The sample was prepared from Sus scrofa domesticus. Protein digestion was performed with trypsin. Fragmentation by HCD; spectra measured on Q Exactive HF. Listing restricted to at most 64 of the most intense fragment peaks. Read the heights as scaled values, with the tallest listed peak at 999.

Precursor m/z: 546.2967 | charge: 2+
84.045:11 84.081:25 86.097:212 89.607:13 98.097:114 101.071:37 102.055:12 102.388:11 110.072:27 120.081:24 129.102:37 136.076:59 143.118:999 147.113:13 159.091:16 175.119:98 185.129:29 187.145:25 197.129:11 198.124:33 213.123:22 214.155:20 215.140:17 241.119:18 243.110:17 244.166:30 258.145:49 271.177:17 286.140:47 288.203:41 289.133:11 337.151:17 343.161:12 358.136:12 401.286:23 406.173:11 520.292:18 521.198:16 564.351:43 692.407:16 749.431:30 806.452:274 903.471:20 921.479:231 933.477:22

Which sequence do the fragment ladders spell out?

The neutral mass calculated from the precursor m/z 546.2967 and charge 2+ is 1090.579 Da.

y series, read from the C-terminus, starting from water plus a proton (19.018):
y1 175.119: +156.101 = R
y2 288.203: +113.084 = L/I
y3 401.286: +113.083 = L/I
y4 564.351: +163.065 = Y
y5 692.407: +128.056 = Q
y6 749.431: +57.024 = G
y7 806.452: +57.021 = G
y8 921.479: +115.027 = D
From the end of the y ladder to the whole peptide (MH+): 170.11 = L/I with the terminal +57.02

Reading from the N-terminal end, the b series starts at a proton (1.007):
b2 286.140: +285.133 = tentatively E + R, or V + W, order unknown
b3 343.161: +57.021 = G

matched_peptide = (+57.02)-IDGGQYILR; calculated_mass = 1090.577 Da. Caveat: nothing in these steps tells L from I.

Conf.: 85%
Fragment matches:
84.05 immonium Q-NH3
86.10 immonium L/I
101.07 immonium Q
136.08 immonium Y
143.12 a1
175.12 y1
243.11 int(GGQ)
258.15 a2
271.18 y2-NH3
286.14 b2
288.20 y2
343.16 b3
358.14 int(DGGQ)
401.29 y3
406.17 int(GGQY)
564.35 y4
692.41 y5
749.43 y6
806.45 y7
903.47 y8-H2O
921.48 y8